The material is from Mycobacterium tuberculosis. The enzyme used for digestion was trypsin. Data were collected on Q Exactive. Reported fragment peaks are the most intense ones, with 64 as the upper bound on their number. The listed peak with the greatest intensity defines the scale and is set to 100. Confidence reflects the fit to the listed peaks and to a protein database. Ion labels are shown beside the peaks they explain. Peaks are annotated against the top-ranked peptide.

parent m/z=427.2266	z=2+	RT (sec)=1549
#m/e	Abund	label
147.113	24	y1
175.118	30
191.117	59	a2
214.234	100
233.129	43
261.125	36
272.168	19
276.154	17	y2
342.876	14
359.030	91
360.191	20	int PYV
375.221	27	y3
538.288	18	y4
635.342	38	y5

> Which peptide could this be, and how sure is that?
FAPYVEK - near certain

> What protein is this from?
SMC-Scp complex subunit ScpB (scpB, A0A045H3H4), residues 94 to 100.